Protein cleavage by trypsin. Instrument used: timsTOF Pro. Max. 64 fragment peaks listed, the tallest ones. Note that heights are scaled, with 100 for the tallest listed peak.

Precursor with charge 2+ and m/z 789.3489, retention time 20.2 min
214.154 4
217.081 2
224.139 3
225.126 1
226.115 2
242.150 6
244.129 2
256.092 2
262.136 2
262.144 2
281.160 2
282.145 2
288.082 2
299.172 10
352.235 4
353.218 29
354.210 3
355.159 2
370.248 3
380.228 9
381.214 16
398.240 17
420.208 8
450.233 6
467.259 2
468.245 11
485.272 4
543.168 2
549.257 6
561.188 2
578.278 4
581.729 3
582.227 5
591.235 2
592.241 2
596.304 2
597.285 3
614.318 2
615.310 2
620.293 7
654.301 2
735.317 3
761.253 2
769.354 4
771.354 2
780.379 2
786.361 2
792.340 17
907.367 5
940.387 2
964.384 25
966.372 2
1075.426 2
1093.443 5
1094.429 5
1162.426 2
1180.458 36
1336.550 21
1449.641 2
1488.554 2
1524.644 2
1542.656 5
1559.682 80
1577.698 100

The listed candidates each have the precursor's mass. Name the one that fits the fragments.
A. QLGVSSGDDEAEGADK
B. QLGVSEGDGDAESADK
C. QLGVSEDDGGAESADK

Answer: B
The matched b and y ions number 9 for A, 18 for B and 14 for C.

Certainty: firm
Peak identities:
- y2, 262.136
- y4, 420.208
- y5, 549.257
- y6, 620.293
- y7, 735.317
- y8, 792.340
- y9, 907.367
- y10, 964.384
- y11, 1093.443
- y12, 1180.458
- y14, 1336.550
- y15, 1449.641
- b2, 242.150
- b3, 299.172
- b4, 398.240
- b5, 485.272
- b6, 614.318
- b8, 786.361
- y2-H2O, 244.129
- y11-H2O, 1075.426
- y12-H2O^2, 581.729
- y12-NH3^2, 582.227
- b2-H2O, 224.139
- b2-NH3, 225.126
- b3-H2O, 281.160
- b3-NH3, 282.145
- b4-H2O, 380.228
- b4-NH3, 381.214
- b5-H2O, 467.259
- b5-NH3, 468.245
- b6-H2O, 596.304
- b6-NH3, 597.285
- b7-NH3, 654.301
- b10-H2O, 940.387
- a2, 214.154
- a4, 370.248
- p, 1577.698
- int(SE), 217.081
- int(DGD), 288.082